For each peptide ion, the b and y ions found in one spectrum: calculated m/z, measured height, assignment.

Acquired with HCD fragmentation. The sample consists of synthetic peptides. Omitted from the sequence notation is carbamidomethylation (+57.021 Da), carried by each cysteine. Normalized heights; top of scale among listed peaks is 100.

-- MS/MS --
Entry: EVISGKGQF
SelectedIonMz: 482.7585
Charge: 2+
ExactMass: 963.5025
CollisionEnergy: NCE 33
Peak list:
166.086   21 = y1
229.118   35 = b2
240.134   2 = y4 2+
294.145   4 = y2
312.161   6 = y6 2+
342.202   1 = b3
351.166   4 = y3
368.703   3 = y7 2+
479.261   13 = y4
536.283   35 = y5
623.315   100 = y6
736.399   41 = y7
799.431   1 = b8

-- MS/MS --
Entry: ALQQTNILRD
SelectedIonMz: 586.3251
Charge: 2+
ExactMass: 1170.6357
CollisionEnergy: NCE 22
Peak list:
185.128   24 = b2
290.146   29 = y2
313.187   28 = b3
403.230   28 = y3
441.246   12 = b4
494.265   100 = y8 2+
516.314   10 = y4
519.806   35 = b9 2+
542.293   12 = b5
550.807   12 = y9 2+
630.357   20 = y5
656.336   3 = b6
731.405   32 = y6
769.420   7 = b7
859.463   43 = y7
882.504   7 = b8
987.522   19 = y8

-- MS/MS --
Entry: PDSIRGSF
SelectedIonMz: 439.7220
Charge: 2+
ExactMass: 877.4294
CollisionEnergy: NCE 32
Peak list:
166.086   33 = y1
213.087   13 = b2
253.118   9 = y2
300.119   2 = b3
466.241   5 = y4
579.325   7 = y5
666.357   60 = y6
713.358   5 = b7
781.384   100 = y7

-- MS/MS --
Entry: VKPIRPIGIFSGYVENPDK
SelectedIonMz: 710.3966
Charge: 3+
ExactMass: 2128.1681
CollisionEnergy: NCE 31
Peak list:
147.113   6 = y1
228.171   7 = b2
262.140   2 = y2
359.193   20 = y3
473.235   8 = y4
487.829   1 = b9 2+
602.278   5 = y5
701.346   8 = y6
846.441   3 = y15 2+
864.410   3 = y7
902.983   2 = y16 2+
921.431   7 = y8
951.510   100 = y17 2+
974.651   2 = b9
1008.463   7 = y9
1015.557   1 = y18 2+
1155.532   3 = y10
1535.774   2 = y14

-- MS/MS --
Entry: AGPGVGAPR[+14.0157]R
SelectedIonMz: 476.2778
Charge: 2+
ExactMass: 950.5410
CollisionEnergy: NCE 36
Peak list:
129.066   4 = b2
175.119   31 = y1
226.119   4 = b3
283.140   25 = b4
285.677   5 = y5 2+
335.211   6 = y6 2+
363.722   5 = y7 2+
382.208   9 = b5
389.222   1 = b9 2+
412.248   100 = y8 2+
439.230   3 = b6
440.759   62 = y9 2+
442.288   10 = y3
513.326   8 = y4
570.347   41 = y5
669.415   6 = y6
726.437   13 = y7
777.437   5 = b9
823.490   1 = y8

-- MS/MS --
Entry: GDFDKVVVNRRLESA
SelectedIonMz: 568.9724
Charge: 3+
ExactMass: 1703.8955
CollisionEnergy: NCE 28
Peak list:
173.056   15 = b2
177.087   5 = y2
320.124   6 = b3
423.233   2 = y7 2+
435.151   6 = b4
472.767   6 = y8 2+
522.301   29 = y9 2+
571.836   80 = y10 2+
635.883   83 = y11 2+
662.314   5 = b6
693.397   100 = y12 2+
731.416   2 = y6
761.383   3 = b7
766.931   55 = y13 2+
824.444   2 = y14 2+

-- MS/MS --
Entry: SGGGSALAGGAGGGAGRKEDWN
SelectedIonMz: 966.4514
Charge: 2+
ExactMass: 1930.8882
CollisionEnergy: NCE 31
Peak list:
133.061   7 = y1
259.104   12 = b4
319.140   12 = y2
346.136   14 = b5
417.173   51 = b6
530.257   37 = b7
601.294   26 = b8
658.315   7 = b9
666.308   16 = y14 2+
701.827   16 = y15 2+
749.871   21 = b19 2+
758.369   33 = y16 2+
786.374   16 = b11
793.887   12 = y17 2+
807.385   77 = b20 2+
894.425   12 = y20 2+
900.417   30 = b13
904.427   12 = y7
922.935   9 = y21 2+
1032.486   9 = y9
1089.507   16 = y10
1146.529   51 = y11
1217.566   26 = y12
1274.587   30 = y13
1331.609   100 = y14
1402.646   84 = y15
1515.730   14 = y16

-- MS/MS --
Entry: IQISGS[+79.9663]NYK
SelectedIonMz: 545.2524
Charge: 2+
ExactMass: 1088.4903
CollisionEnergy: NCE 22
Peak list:
147.113   4 = y1
242.150   91 = b2
355.234   12 = b3
424.681   2 = y7 2+
488.710   10 = y8 2+
648.239   6 = y5
735.271   42 = y6
848.355   100 = y7
976.414   3 = y8

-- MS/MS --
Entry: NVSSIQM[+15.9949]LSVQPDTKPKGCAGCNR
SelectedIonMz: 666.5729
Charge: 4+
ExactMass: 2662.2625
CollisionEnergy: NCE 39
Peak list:
175.119   13 = y1
214.119   30 = b2
289.162   3 = y2
301.151   4 = b3
449.193   2 = y3
461.703   3 = y8 2+
506.214   7 = y4
510.229   24 = y9 2+
574.277   10 = y10 2+
577.251   8 = y5
592.282   2 = y16 3+
624.800   20 = y11 2+
629.325   4 = b6
682.314   6 = y12 2+
730.840   40 = y13 2+
737.282   8 = y6
776.361   2 = b7
794.303   27 = y7
794.870   2 = y14 2+
844.404   7 = y15 2+
887.920   9 = y16 2+
889.445   3 = b8
922.398   8 = y8
944.462   6 = y17 2+
1019.451   100 = y9
1147.546   5 = y10
1248.594   7 = y11
1363.620   2 = y12
1460.673   17 = y13

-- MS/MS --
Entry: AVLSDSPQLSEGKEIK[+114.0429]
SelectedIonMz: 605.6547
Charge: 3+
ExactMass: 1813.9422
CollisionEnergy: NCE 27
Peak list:
171.113   88 = b2
261.156   67 = y1
284.197   17 = b3
371.229   6 = b4
374.240   16 = y2
409.224   1 = y6 2+
452.740   5 = y7 2+
486.256   2 = b5
503.282   5 = y3
509.282   2 = y8 2+
573.288   7 = b6
621.838   100 = y10 2+
631.377   7 = y4
656.841   4 = b13 2+
665.354   28 = y11 2+
688.399   33 = y5
722.868   17 = y12 2+
766.384   58 = y13 2+
798.399   7 = b8
817.441   25 = y6
822.926   96 = y14 2+
872.460   1 = y15 2+
904.473   69 = y7
911.483   2 = b9
1017.557   27 = y8
1145.616   4 = y9
1184.579   2 = b12
1242.669   16 = y10
1329.701   2 = y11

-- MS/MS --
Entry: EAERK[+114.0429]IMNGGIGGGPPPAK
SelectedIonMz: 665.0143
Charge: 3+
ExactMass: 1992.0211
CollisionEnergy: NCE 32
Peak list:
147.113   12 = y1
201.087   2 = b2
315.203   7 = y3
412.255   16 = y4
509.308   23 = y5
566.330   11 = y6
623.351   18 = y7
680.373   100 = y8
728.369   6 = b5
793.457   12 = y9
841.453   14 = b6
850.478   14 = y10
888.446   9 = b17 2+
907.500   22 = y11
972.493   7 = b7
1021.543   16 = y12
1086.536   5 = b8
1152.583   6 = y13
1200.579   6 = b10

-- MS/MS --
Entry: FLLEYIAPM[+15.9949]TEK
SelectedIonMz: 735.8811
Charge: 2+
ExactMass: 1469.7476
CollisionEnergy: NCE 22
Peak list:
147.113   3 = y1
261.160   67 = b2
276.155   1 = y2
374.244   26 = b3
377.203   4 = y3
484.742   4 = y8 2+
503.286   36 = b4
524.238   1 = y4
549.263   2 = y9 2+
605.805   29 = y10 2+
621.291   79 = y5
662.347   2 = y11 2+
666.350   36 = b5
692.328   100 = y6
779.434   32 = b6
805.412   66 = y7
850.471   24 = b7
968.476   66 = y8
1094.559   1 = b9
1097.518   42 = y9
1210.602   33 = y10
1324.649   2 = b11

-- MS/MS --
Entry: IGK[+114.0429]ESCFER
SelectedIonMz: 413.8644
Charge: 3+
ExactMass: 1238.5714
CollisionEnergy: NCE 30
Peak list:
171.113   6 = b2
175.119   34 = y1
226.119   12 = y3 2+
271.650   2 = b4 2+
304.162   32 = y2
306.134   4 = y4 2+
315.166   8 = b5 2+
349.650   2 = y5 2+
413.251   13 = b3
451.230   85 = y3
535.240   42 = y7 2+
542.293   2 = b4
563.751   10 = y8 2+
611.261   39 = y4
629.325   2 = b5
698.293   74 = y5
789.356   1 = b6
827.335   100 = y6
1069.473   3 = y7

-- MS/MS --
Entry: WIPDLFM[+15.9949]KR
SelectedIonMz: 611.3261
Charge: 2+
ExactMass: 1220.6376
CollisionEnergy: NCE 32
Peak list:
175.119   10 = y1
300.171   10 = b2
303.214   2 = y2
355.705   6 = y5 2+
413.218   5 = y6 2+
450.249   3 = y3
461.744   100 = y7 2+
518.286   2 = y8 2+
597.318   8 = y4
710.402   19 = y5
825.429   12 = y6
922.482   94 = y7